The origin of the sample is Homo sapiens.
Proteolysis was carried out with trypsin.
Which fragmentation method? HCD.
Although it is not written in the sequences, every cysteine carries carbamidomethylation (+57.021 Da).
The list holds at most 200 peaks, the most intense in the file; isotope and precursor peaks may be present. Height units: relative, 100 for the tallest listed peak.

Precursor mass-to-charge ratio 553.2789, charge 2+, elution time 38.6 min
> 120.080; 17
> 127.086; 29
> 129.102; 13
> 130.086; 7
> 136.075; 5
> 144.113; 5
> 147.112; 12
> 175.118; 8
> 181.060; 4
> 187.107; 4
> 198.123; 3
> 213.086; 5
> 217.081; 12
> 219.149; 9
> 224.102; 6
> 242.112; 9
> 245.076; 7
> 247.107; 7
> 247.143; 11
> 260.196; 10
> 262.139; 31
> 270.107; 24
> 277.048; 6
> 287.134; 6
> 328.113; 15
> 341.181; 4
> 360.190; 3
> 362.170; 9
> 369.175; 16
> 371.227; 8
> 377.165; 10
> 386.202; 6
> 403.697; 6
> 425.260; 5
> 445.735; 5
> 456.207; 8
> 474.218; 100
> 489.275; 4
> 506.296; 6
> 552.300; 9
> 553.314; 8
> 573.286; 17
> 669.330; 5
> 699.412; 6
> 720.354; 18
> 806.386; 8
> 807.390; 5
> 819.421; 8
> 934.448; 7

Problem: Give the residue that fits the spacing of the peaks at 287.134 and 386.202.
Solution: The step is 99.068; valine (V) has residue mass 99.068 and matches it.

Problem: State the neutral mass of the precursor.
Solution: The expression (m/z − 1.00728) × 2 evaluates to 1104.543 Da.

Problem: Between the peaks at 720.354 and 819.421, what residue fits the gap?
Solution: Taking the difference yields 99.067, in agreement with valine (V), residue mass 99.068.

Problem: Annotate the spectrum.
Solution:
147.112	y1 +K
262.139	y2 +D
377.165	y3 +D
474.218	y4 +P
573.286	y5 +V
720.354	y6 +F
819.421	y7 +V
934.448	y8 +D
287.134	b2 +[Carbamyl]-KD
386.202	b3 +V
129.102	y1-H2O
130.086	y1-NH3
456.207	y4-H2O
270.107	b2-NH3
369.175	b3-NH3
144.113	a1
213.086	internal PD
219.149	internal VF-CO
247.143	internal VF
328.113	internal PDD
362.170	internal DVF
120.080	F immonium

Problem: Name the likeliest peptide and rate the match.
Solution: {"[Carbamyl]-KDVFVPDDK": 0.99}

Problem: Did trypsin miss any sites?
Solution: Cleavage did not occur after K1; the total is 1.

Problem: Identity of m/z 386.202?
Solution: The annotation at m/z 386.202 is b3, which stands for the first 3 residues (KDV), charge 1+.